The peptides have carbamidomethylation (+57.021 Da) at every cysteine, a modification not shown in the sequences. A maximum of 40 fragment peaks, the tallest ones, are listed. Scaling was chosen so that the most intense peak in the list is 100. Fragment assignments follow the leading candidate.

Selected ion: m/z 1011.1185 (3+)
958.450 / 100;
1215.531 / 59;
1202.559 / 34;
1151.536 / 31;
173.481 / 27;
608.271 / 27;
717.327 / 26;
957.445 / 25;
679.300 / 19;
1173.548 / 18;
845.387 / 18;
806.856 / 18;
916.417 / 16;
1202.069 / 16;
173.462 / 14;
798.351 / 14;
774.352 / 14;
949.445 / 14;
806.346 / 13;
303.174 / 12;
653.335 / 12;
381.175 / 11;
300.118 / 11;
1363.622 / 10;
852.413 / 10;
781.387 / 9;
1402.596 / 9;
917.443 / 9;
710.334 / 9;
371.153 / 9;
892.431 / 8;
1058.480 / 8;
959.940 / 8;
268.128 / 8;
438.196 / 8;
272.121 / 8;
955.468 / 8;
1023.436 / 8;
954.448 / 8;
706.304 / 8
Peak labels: 717.327 is y7, 845.387 is y9, 916.417 is y10, 1215.531 is y13, 608.271 is y13(2+), 806.346 is y17(2+), 268.128 is b3, 438.196 is b5, 679.300 is b8, 1058.480 is b12, 1363.622 is b15, 272.121 is int. TGP(+15.99), 300.118 is int. GEP(+15.99), 371.153 is int. P(+15.99)GEA, 381.175 is int. PP(+15.99)GP(+15.99)
Best hit: GPP(+15.99)GP(+15.99)PGSPGPQGFTGP(+15.99)PGEP(+15.99)GEAGAP(+15.99)GAMGP(+15.99)R
Certainty: 0.15
Runners-up: GP(+15.99)PGP(+15.99)PGSPGPQGFTGPP(+15.99)GEP(+15.99)GEAGAP(+15.99)GAMGP(+15.99)R, 0.15
Localization is not certain.
Measured neutral mass: 3030.334 Da

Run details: Organism(s): Labeo rohita. Sample details: material: intestine tissue; treatment: vehicle (PBS injection); time: 48 hours post infection. The proteins underwent trypsin digestion. Fragment spectra were generated by HCD and measured on Orbitrap Fusion.